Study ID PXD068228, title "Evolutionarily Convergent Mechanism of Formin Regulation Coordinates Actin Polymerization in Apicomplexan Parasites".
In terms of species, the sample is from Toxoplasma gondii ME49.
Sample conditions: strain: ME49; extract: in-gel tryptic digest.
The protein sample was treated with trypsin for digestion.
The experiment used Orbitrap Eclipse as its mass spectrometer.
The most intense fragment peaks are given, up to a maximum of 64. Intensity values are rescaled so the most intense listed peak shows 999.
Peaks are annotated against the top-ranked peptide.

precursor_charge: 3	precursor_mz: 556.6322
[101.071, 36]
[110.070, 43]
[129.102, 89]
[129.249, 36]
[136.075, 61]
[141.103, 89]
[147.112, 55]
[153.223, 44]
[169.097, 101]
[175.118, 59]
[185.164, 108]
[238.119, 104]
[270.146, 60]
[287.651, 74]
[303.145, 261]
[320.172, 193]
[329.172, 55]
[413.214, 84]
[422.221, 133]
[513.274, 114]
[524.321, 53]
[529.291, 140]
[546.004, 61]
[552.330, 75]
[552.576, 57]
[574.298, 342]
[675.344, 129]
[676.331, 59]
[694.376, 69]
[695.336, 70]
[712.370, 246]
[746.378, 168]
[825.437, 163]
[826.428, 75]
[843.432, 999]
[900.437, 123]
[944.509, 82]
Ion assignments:
* 175.12 = y1 +R
* 574.30 = y5
* 287.65 = y5 2+
* 675.34 = y6 +T
* 746.38 = y7 +A
* 843.43 = y8 +P
* 422.22 = y8 2+
* 513.27 = b6
* 712.37 = b8 +QA
* 329.17 = y6-H2O 2+
* 825.44 = y8-H2O
* 413.21 = y8-H2O 2+
* 169.10 = b2-NH3
* 694.38 = b8-H2O
* 695.34 = b8-NH3
* 270.15 = int. PAT
* 101.07 = imm. Q
Sequence: GKNAAAQALPATPQSSR
Estimated confidence: 90%
Next best: none close
PTMs: none
Molecular formula: C69H118N24O24
Cleavages seen: 7 of 16
Protein: Helicase associated domain (Ha2) protein (TGME49_318440, A0A125YMN8)
Species: Toxoplasma gondii
Order not fixed by the main ion series: G1-A6, Q7-A8, P13-S16